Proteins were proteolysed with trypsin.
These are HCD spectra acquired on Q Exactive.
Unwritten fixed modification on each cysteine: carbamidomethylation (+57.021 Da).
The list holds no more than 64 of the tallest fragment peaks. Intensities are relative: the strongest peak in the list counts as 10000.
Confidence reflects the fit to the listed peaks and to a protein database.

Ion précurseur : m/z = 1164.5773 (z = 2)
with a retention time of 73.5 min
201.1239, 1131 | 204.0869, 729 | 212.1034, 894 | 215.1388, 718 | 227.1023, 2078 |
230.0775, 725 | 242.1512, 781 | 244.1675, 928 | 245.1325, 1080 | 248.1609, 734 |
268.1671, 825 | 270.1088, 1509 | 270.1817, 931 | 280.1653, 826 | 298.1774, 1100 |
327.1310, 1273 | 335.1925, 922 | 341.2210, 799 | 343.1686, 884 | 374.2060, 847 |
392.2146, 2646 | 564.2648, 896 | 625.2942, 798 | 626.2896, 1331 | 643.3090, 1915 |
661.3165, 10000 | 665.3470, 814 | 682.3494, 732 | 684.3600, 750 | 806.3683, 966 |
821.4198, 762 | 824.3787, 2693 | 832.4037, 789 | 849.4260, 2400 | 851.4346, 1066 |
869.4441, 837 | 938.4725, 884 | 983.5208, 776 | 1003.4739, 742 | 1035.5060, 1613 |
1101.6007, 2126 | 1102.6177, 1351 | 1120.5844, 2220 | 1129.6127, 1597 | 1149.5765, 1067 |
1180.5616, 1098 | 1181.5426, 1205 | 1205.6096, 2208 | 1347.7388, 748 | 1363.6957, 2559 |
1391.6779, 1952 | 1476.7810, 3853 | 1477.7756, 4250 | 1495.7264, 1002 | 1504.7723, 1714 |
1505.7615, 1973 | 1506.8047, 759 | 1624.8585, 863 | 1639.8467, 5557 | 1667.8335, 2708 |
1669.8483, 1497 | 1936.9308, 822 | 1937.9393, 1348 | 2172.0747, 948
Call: (pyro)-QRPGQGLEWIGWIYPGDGSTK (99%)
Calculated mass: 2327.1335 Da | Matched intensity: 59% | Bonds covered: 11 of 20 | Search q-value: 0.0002
Peak identities: 230.0775 = int. GDG; 248.1609 = y2; 270.1088 = int. PGD; 327.1310 = int. PGDG; 335.1925 = y3; 374.2060 = y4-H2O; 392.2146 = y4; 564.2648 = y6; 643.3090 = y7-H2O; 661.3165 = y7; 806.3683 = y8-H2O; 824.3787 = y8; 832.4037 = b8-NH3; 849.4260 = b8; 1035.5060 = b9; 1180.5616 = y11; 1205.6096 = b11; 1363.6957 = a12; 1391.6779 = b12; 1476.7810 = a13; 1477.7756 = a13 iso1; 1504.7723 = b13; 1639.8467 = a14; 1667.8335 = b14; 1936.9308 = b17; 1937.9393 = b17 iso1